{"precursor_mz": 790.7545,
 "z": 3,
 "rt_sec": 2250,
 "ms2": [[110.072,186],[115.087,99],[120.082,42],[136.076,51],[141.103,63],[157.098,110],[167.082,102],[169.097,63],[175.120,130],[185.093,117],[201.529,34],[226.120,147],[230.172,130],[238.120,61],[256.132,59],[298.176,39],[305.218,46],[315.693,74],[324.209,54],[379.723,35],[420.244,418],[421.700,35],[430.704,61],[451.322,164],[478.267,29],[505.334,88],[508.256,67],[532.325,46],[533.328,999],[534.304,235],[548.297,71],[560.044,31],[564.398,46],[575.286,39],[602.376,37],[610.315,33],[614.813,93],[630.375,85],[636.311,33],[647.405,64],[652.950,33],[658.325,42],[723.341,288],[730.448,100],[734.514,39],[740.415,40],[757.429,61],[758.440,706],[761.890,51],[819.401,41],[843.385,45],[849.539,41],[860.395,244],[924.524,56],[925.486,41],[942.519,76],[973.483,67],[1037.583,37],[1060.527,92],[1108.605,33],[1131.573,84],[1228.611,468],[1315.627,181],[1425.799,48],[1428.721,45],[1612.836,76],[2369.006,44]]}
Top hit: [TMTpro]-DLPQPSLSPASLHSQGFER 99%
Mods: a TMTpro tag on the N-terminus
Molecular formula: C98[13C]7H165N27[15N]2O33
Error: +4.9 ppm
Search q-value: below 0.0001
Taxon: Mus musculus
Peak labels: 110.072 -> imm. H, 120.082 -> imm. F, 141.103 -> internal PA-CO, 157.098 -> internal PS-CO, 167.082 -> internal PS-H2O, 169.097 -> internal PA, 175.120 -> y1, 185.093 -> internal PS, 226.120 -> y3++, 238.120 -> internal SPA-H2O, 256.132 -> internal SPA, 298.176 -> internal PSL, 420.244 -> b1, 421.700 -> y7-H2O++, 430.704 -> y7++, 505.334 -> a2, 508.256 -> y4, 533.328 -> b2, 602.376 -> a3, 614.813 -> y11++, 630.375 -> b3, 636.311 -> y5, 658.325 -> y12++, 723.341 -> y6, 730.448 -> a4, 740.415 -> b4-H2O, 758.440 -> b4, 843.385 -> y7-NH3, 860.395 -> y7, 924.524 -> b6-H2O, 925.486 -> b6-NH3, 942.519 -> b6, 973.483 -> y8, 1037.583 -> b7-H2O, 1060.527 -> y9, 1131.573 -> y10, 1228.611 -> y11, 1315.627 -> y12, 1428.721 -> y13, 1612.836 -> y15

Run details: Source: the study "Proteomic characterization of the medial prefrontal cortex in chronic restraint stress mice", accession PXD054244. Organism of origin: Mus musculus. The sample: material: medial prefrontal cortex. Protein cleavage by trypsin. Instrument | Orbitrap Fusion Lumos.